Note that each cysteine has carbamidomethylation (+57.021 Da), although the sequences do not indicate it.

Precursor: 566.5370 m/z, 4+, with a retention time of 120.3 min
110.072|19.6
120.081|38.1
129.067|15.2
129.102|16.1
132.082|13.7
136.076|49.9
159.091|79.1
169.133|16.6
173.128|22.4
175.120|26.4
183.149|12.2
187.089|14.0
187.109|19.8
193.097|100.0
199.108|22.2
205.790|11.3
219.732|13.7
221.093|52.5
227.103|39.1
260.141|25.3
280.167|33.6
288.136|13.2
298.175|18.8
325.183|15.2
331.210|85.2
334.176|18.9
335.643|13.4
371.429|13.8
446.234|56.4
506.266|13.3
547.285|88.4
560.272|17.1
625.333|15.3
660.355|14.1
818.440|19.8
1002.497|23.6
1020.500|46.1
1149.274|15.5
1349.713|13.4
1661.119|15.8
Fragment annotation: Imm-Y = 136.076; Imm-W = 159.091; y1 = 175.120; a2 = 193.097; int. PE-CO = 199.108; b2 = 221.093; int. PE = 227.103; int. TW-CO = 260.141; int. PVT-H2O = 280.167; int. TW = 288.136; int. PVT = 298.175; y3 = 331.210; b3 = 334.176; y4 = 446.234; y5 = 547.285; b5 = 560.272; y8 = 818.440; y10-H2O = 1002.497; y10 = 1020.500
Shortlist: {"GYLPEPVTVTWN[Deamidated]SGTLTN[Deamidated]GVR": "probable, 95%"}
Mods: deamidation on N12 and deamidation on N18
Molecular formula: C101H155N25O34
Precursor error: +0.9 ppm
Backbone bonds with an ion: 9 of 20
Neutral mass: 2262.119 Da
Order not shown by the fragments: G1-Y2, P4-E5, P6-W11, N12-S13, G14-L16, G19-V20

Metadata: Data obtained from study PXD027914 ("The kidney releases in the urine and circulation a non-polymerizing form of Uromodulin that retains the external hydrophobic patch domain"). Source species: Homo sapiens. Experimental condition: material: urine; method: Orbitrap Exploris 480, FAIMS 3 compensation voltages, 180 min gradient. The digesting enzyme was trypsin. Ion dissociation was performed by HCD.